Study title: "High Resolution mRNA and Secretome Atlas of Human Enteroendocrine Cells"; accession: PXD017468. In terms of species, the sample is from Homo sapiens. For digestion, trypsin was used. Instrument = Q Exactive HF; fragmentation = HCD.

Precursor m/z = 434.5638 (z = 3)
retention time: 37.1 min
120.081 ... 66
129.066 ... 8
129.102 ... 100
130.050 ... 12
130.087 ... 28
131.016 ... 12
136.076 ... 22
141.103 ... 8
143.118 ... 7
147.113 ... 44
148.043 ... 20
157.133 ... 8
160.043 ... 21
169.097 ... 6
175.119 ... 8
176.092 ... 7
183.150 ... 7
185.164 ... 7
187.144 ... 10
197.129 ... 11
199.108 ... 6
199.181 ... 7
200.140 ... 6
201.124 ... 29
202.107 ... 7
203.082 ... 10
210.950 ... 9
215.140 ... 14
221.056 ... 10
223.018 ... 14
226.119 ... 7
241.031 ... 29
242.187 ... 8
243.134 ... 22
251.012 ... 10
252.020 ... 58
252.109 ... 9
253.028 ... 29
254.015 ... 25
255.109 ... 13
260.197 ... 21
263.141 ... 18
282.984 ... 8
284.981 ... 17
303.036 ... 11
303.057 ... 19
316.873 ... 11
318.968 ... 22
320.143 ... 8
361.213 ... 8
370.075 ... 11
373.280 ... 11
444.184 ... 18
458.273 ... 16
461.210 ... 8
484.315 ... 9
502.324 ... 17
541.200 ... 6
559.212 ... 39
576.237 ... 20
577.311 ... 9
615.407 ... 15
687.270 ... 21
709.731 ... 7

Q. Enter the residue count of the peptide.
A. Residue count: 11.

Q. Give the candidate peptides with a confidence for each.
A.
1) DRGDDQLELIK (0.99)

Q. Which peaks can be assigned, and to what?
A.
* 147.113 = y1 +K
* 260.197 = y2 +I
* 373.280 = y3 +L
* 187.144 = y3²⁺
* 502.324 = y4 +E
* 615.407 = y5 +L
* 444.184 = b4
* 559.212 = b5 +D
* 687.270 = b6 +Q
* 129.102 = y1-H2O
* 130.087 = y1-NH3
* 242.187 = y2-H2O
* 484.315 = y4-H2O
* 255.109 = b2-NH3
* 541.200 = b5-H2O

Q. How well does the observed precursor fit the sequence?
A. That is an error of +5.6 ppm, since the calculated m/z is 434.5614.

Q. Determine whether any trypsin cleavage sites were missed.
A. Uncut after R2; total 1.